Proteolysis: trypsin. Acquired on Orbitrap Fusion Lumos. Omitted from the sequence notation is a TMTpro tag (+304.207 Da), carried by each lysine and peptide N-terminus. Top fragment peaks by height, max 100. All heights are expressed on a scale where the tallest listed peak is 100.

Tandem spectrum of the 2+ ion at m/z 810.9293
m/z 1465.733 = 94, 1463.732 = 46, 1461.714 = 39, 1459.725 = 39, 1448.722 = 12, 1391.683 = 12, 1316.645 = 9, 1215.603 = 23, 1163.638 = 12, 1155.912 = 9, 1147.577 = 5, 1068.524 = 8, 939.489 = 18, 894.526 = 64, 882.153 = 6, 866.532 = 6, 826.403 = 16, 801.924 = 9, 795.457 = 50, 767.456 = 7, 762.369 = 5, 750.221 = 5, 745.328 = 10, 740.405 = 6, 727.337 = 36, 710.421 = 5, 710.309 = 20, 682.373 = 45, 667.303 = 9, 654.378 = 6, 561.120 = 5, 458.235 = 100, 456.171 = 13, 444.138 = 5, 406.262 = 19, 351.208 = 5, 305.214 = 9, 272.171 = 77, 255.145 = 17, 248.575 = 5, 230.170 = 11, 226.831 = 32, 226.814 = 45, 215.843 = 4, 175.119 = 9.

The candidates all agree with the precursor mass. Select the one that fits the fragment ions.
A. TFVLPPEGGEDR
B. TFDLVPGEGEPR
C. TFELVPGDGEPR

C (TFELVPGDGEPR).

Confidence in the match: 0.99
Peaks accounted for: {"y1": 175.119, "y2-17": 255.145, "y2": 272.171, "whole tag": 305.214, "b1": 406.262, "internal PGDGE": 456.171, "y4": 458.235, "a3": 654.378, "b3": 682.373, "y7-17": 710.309, "y7": 727.337, "b4": 795.457, "precursor-18^2": 801.924, "y8": 826.403, "a5": 866.532, "b5": 894.526, "y9": 939.489, "y10": 1068.524, "y11": 1215.603}